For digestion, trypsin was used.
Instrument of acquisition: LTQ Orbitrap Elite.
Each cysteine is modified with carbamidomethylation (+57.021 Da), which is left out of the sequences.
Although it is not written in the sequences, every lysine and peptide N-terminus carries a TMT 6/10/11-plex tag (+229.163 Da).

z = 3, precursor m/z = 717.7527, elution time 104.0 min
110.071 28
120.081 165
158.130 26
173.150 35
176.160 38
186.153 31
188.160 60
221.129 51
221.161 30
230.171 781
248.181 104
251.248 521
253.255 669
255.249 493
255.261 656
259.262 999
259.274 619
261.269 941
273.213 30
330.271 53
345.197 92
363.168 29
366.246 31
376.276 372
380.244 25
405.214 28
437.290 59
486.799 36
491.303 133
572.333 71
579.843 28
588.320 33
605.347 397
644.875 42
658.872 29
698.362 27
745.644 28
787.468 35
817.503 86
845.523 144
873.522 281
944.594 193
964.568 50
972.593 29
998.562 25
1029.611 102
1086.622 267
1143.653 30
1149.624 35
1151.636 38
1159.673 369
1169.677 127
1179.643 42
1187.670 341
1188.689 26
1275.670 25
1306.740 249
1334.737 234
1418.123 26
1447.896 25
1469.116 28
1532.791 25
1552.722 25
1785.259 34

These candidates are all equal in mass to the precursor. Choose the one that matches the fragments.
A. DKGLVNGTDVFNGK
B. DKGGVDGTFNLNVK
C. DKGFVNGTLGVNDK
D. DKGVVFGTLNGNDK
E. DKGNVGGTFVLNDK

E, DKGNVGGTFVLNDK. Matched b and y fragment ions: 3 for A, 3 for B, 5 for C, 5 for D and 15 for E.

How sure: 99%
Assigned peaks: imm(F) (120.08), cleaved tag (230.17), b1 (345.20), int. GGTF (363.17), y1 (376.28), b3²⁺ (380.24), int. GTFV (405.21), b5²⁺ (486.80), y2 (491.30), y3-NH3 (588.32), y3 (605.35), b9-H2O²⁺ (658.87), y5 (817.50), a4 (845.52), b4 (873.52), a5 (944.59), y6 (964.57), b5 (972.59), b6 (1029.61), b7 (1086.62), b8-H2O (1169.68), y9 (1179.64), b8 (1187.67), b9 (1334.74)